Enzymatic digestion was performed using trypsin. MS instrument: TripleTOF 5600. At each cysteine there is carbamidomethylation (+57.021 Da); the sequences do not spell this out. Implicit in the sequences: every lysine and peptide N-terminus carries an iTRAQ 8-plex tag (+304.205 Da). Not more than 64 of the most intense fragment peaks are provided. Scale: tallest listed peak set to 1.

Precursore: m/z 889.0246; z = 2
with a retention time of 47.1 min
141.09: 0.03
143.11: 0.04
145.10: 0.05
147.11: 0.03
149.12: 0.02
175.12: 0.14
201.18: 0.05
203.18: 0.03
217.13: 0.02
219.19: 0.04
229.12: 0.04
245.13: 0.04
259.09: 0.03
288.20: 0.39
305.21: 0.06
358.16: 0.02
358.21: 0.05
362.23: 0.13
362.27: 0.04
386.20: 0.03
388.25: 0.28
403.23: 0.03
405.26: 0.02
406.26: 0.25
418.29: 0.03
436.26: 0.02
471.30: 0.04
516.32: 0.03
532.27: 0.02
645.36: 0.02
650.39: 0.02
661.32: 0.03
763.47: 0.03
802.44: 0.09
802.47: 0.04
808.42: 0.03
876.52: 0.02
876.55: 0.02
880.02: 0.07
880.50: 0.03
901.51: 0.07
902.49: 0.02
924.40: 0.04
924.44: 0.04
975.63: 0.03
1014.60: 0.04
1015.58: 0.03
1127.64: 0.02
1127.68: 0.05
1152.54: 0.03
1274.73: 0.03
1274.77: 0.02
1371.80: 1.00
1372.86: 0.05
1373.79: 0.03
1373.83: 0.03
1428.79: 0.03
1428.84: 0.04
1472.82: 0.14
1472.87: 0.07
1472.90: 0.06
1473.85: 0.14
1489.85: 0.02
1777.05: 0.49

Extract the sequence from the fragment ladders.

Given a precursor m/z of 889.0246 and a charge of 2+, the neutral mass equals 1776.035 Da.

The y series goes from the C-terminus, and its starting value is water plus a proton (19.018):
y1 175.12: +156.10 = R
y2 288.20: +113.08 = L/I
y3 403.23: +115.03 = D
y4 516.32: +113.09 = L/I
y(n) 802.44: +286.12 = a gap that this step does not resolve
y(n) 901.51: +99.07 = V
y(n) 1014.60: +113.09 = L/I
y(n) 1127.68: +113.08 = L/I
y(n) 1274.73: +147.05 = F
y(n) 1371.80: +97.07 = P
From the end of the y ladder to the whole peptide (MH+): 405.24 = T with the terminal +304.21

b series from the N-terminal end, starting value H+ (1.007):
b1 406.26: +405.25 = T with the terminal +304.21
b3 650.39: +244.13 = a gap that could be F + P, or L/I + M
b4 763.47: +113.08 = L/I
b5 876.55: +113.08 = L/I
b6 975.63: +99.08 = V
b(n) 1489.85: +514.22 = a gap that this step does not resolve
From the final b ion to the full peptide (MH+, water subtracted): 269.18 = a gap that could be L/I + R

These steps get as far as TPFLLV[286.12]LDLR, leaving the gaps open. Mass does not tell L from I, so L stands for either.

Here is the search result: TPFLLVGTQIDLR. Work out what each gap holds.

The gap of 286.12 is GTQ, calculated 286.128.
Its calculated mass is 1776.045 Da, and the precursor gives 1776.035.

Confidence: 0.99
Peak annotations: y1+ at 175.12, int PF-CO at 217.13, int ID at 229.12, int PF at 245.13, y2+ at 288.20, whole tag at 305.21, int PFL at 358.21, y3-NH3+ at 386.20, y3+ at 403.23, b1+ at 406.26, int PFLL at 471.30, y4+ at 516.32, b3+ at 650.39, b4+ at 763.47, y7+ at 802.44, b5+ at 876.55, precursor-H2O++ at 880.02, precursor-NH3++ at 880.50, y8+ at 901.51, b6+ at 975.63, y9+ at 1014.60, y10+ at 1127.68, y11+ at 1274.73, y12+ at 1371.80, b11-NH3+ at 1472.82, b11+ at 1489.85, precursor+ at 1777.05